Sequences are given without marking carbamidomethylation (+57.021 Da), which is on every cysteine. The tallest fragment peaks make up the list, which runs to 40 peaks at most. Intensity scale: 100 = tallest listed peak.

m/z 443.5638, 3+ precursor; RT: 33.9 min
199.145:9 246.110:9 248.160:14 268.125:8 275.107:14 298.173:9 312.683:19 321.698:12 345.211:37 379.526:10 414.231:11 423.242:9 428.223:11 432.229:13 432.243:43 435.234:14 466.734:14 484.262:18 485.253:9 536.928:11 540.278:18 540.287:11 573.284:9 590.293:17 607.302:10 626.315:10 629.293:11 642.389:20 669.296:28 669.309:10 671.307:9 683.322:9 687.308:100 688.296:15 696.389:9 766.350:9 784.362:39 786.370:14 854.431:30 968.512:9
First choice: TYHIGDPLSPTK
Reliability: fairly confident, 90%
Mods: none; Chemical formula: C60H93N15O19; Bond coverage: 5 of 11; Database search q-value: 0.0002; From protein: GTP-binding protein (NEF87_001487, A0ABY6HS36); Location: 29-40; Precursor neutral mass: 1327.670 Da; Order not fixed by the main ion series: T1-D6, T11-K12
Interpreted peaks:
199.145 9 ?
246.110 9 ?
248.160 14 y2+
268.125 8 ?
275.107 14 ?
298.173 9 PLS internal
312.683 19 y6-H2O++
321.698 12 y6++
345.211 37 y3+
379.526 10 ?
414.231 11 y4-H2O+
423.242 9 ?
428.223 11 ?
432.229 13 ?
432.243 43 y4+
435.234 14 ?
466.734 14 ?
484.262 18 ?
485.253 9 ?
536.928 11 ?
540.278 18 ?
540.287 11 ?
573.284 9 ?
590.293 17 ?
607.302 10 ?
626.315 10 ?
629.293 11 ?
642.389 20 y6+
669.296 28 b6-H2O+
669.309 10 ?
671.307 9 ?
683.322 9 ?
687.308 100 b6+
688.296 15 ?
696.389 9 ?
766.350 9 b7-H2O+
784.362 39 b7+
786.370 14 ?
854.431 30 ?
968.512 9 ?

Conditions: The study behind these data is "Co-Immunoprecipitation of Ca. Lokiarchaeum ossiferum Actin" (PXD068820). Taxon: Candidatus Lokiarchaeum ossiferum. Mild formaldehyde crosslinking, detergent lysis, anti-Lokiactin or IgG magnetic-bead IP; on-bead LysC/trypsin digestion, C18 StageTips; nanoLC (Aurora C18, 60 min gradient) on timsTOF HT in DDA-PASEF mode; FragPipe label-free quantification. Experimental condition: material: formaldehyde-crosslinked cell lysate; treatment: IgG beads (control); extract: immunoprecipitation, on-bead digest. Protease for the digest: trypsin. Instrument of acquisition: timsTOF HT.